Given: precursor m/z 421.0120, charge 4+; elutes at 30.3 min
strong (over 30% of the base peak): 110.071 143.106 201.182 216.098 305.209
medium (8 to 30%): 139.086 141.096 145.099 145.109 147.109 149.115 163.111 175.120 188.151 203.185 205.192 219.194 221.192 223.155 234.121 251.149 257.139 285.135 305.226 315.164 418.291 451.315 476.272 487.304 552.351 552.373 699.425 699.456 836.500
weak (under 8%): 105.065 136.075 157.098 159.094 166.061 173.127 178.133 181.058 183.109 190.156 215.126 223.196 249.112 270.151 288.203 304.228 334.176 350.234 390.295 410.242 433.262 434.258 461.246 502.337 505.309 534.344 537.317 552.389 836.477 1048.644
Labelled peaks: 110.071 [immonium H] | 305.209 [whole tag] | 315.164 [int SQV] | 390.295 [a1] | 410.242 [y4-NH3++] | 418.291 [b1] | 451.315 [y1] | 552.373 [y2] | 699.425 [y3] | 836.500 [y4] | 1048.644 [y6]
Potential peptides:
1. [iTRAQ8plex]-ISQVLHFTK[iTRAQ8plex] (99%)
Modifications: an iTRAQ 8-plex tag on the N-terminus and an iTRAQ 8-plex tag on K9 | Share of listed intensity explained: 35% | Protein: C4a anaphylatoxin (A0ABI7YU38) | Position in protein: 1751-1759 | Measured neutral mass: 1680.019 Da | Order taken from the database: S2-Q3, V4-L5

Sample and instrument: The biological source of the sample is Felis catus. Sample conditions: time: 7 days post-infection. Protease for the digest: trypsin. Tandem mass spectra were obtained on TripleTOF 5600.